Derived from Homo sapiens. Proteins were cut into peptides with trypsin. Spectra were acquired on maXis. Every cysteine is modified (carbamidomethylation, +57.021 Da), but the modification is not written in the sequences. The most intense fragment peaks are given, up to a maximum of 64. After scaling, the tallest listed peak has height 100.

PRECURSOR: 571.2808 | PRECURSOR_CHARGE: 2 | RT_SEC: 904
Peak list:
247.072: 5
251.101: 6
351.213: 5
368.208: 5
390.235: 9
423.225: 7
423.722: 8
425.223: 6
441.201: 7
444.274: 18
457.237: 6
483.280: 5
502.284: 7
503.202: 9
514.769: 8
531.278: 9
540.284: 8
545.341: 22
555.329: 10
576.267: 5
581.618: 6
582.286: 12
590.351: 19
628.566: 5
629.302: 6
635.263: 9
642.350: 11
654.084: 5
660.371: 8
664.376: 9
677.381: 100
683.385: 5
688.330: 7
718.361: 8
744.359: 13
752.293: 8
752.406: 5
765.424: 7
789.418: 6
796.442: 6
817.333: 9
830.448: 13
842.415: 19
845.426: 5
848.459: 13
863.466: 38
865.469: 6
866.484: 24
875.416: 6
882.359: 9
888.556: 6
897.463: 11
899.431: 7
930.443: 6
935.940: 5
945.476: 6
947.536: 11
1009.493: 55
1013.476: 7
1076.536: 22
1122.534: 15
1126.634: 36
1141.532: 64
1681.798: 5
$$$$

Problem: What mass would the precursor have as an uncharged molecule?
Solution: 1140.547 Da, found by subtracting 1.00728 from the m/z and multiplying the difference by 2.

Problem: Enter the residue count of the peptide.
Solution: Its length is 9 residues.

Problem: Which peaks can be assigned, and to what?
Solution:
251.101 a_2
390.235 y_3
423.225 y_7-H2O^2
423.722 y_7-NH3^2
590.351 y_5
677.381 y_6
863.466 y_7
1009.493 y_8-NH3

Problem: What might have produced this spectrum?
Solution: DYWSTVKDK, probability 99%

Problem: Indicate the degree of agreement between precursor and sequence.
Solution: The m/z calculates to 571.2798, so the error is +1.7 ppm.

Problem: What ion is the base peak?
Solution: m/z 677.381 represents y_6, namely the last 6 residues (STVKDK), charge 1+.

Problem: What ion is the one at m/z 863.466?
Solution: At m/z 863.466: y_7, corresponding to the last 7 residues (WSTVKDK), charge 1+.

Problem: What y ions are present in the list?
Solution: y3, y5, y6 and y7.